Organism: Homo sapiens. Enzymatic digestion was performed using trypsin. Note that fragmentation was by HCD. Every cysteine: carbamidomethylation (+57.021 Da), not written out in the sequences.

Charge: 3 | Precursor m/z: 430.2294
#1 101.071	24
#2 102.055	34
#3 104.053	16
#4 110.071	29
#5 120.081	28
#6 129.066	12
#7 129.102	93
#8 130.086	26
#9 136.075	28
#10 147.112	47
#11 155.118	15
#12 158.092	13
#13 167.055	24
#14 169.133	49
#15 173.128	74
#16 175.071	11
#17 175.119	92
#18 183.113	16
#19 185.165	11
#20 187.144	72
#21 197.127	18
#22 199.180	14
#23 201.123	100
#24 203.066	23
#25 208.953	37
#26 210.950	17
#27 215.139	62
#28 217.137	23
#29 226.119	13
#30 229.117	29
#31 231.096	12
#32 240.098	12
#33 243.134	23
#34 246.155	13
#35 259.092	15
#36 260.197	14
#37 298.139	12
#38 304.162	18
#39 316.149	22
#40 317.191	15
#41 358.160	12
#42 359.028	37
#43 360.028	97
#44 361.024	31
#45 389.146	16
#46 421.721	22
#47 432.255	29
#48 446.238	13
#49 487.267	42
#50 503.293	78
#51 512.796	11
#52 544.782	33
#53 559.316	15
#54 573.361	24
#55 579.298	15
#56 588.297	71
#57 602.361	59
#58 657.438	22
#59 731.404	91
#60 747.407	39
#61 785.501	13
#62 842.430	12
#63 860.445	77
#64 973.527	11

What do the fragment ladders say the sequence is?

For the precursor at m/z 430.2294 in charge state 3+, the neutral mass is 1287.666 Da.

y series | from C-terminus | start H2O + H+ (19.018):
y1 175.119: +156.101 = R
y2 304.162: +129.043 = E
y3 432.255: +128.093 = K
y4 503.293: +71.038 = A
y5 602.361: +99.068 = V
y6 731.404: +129.043 = E
y7 860.445: +129.041 = E
y8 973.527: +113.082 = L/I
Step from the last y ion to MH+: 315.15 = unidentified residues

The b series is read from the N-terminus and starts from a proton (1.007):
b2 201.123: +200.116 = a gap (could be L/I + S, or T + V, in either order)
b3 316.149: +115.026 = D

These singly charged ions give only part of the sequence: [200.116]DLEEVAKER. I and L are not distinguished.

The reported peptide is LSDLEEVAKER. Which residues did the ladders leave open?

LS accounts for the 200.116 gap (calc. 200.116).
Peptide mass: 1287.667 Da (calculated).

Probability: 99%
Peak labels: y1+ at 175.119, y2+ at 304.162, y3+ at 432.255, y4+ at 503.293, y5+ at 602.361, y6+ at 731.404, y7+ at 860.445, y8+ at 973.527, y8++ at 487.267, y9++ at 544.782, y10++ at 588.297, b2+ at 201.123, b3+ at 316.149, y1-NH3+ at 158.092, y7-H2O+ at 842.430, y7-H2O++ at 421.721, y10-H2O++ at 579.298, b2-H2O+ at 183.113, b3-H2O+ at 298.139, a2+ at 173.128, int. SD-CO at 175.071, int. SD at 203.066, int. LE-CO at 215.139, int. DL at 229.117, int. EE-CO at 231.096, int. LE at 243.134, int. EE at 259.092, int. DLE at 358.160, imm E at 102.055